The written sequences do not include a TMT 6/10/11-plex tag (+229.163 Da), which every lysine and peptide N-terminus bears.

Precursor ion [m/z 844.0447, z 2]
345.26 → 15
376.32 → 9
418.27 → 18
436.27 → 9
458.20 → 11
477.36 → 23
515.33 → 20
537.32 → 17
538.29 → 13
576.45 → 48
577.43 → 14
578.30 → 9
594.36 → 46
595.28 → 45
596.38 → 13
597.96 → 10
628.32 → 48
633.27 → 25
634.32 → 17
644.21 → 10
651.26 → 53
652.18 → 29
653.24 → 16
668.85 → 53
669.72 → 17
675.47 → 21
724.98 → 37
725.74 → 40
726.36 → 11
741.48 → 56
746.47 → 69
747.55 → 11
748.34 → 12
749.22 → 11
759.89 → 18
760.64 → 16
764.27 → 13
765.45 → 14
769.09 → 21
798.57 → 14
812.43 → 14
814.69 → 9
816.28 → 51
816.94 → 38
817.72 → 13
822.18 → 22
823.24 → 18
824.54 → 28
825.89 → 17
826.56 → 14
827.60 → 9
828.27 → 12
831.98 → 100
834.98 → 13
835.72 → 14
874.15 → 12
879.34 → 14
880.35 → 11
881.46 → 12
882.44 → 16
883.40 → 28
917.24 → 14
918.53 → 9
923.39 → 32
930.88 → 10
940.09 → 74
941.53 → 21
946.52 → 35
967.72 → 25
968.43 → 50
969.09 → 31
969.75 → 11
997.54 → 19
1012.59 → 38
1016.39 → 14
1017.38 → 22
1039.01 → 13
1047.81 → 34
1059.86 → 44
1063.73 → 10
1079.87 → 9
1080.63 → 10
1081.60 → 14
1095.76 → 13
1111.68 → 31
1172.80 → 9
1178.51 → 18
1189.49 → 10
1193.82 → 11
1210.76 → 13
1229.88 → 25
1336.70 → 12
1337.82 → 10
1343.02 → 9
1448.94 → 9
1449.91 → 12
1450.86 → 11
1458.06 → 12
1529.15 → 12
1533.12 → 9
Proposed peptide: DLGILTVAVVTK
Posterior probability: 0.99
Other candidates: none found
Modifications: only the fixed ones | Molecular formula: C72[13C]8H141N15[15N]2O21 | Calculated monoisotopic mass: 1686.0697 Da | Backbone bonds with an ion: 10 of 11 | Residues the ladder does not order: T6-V7
Ion assignments: 345.26 b1, 376.32 y1, 458.20 b2, 477.36 y2, 515.33 b3, 576.45 y3, 577.43 y3 13C, 628.32 b4, 675.47 y4, 741.48 b5, 746.47 y5, 747.55 y5 13C, 824.54 b6-H2O, 834.98 precursor-H2O 2+, 941.53 b7, 946.52 y7, 1012.59 b8, 1059.86 y8, 1111.68 b9, 1172.80 y9, 1210.76 b10, 1229.88 y10, 1343.02 y11

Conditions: Digestion enzyme: trypsin. How were the spectra acquired? On Orbitrap Fusion Lumos, using CID. MS2 resolution: low (0.5 m/z tolerance).